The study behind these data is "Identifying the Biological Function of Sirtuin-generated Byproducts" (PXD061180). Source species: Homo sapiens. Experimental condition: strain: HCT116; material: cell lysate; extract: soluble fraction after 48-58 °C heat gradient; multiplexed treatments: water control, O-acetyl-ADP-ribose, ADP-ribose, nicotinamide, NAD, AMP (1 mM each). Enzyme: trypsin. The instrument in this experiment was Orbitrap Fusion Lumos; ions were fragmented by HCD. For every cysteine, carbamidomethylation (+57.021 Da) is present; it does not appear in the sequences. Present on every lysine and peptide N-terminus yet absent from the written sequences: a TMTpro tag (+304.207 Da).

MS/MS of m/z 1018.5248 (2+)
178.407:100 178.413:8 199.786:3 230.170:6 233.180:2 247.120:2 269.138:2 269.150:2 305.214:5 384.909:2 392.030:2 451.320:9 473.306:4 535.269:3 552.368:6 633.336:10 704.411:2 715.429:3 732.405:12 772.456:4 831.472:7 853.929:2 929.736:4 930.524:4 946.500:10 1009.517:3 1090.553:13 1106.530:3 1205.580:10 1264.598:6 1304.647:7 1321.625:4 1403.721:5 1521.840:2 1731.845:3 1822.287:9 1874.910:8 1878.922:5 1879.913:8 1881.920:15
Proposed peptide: PACVVDCGTGYTK (0.99)
PTMs: only the fixed ones; Mass error: -0.7 ppm; Bond coverage: 10 of 12; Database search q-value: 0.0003; Cleavage: one end was not made by the enzyme
Ions assigned:
y7: 1090.55
b4: 732.41
b3: 633.34
b6: 946.50
y8: 1205.58
y1: 451.32
b5: 831.47
y9: 1304.65
y2: 552.37
b9: 1264.60
cleaved tag: 305.21
y10: 1403.72
b2: 473.31
y6: 930.52
y4: 772.46
b10: 1321.63
b7: 1106.53
prec-H2O++: 1009.52
y3: 715.43
a4: 704.41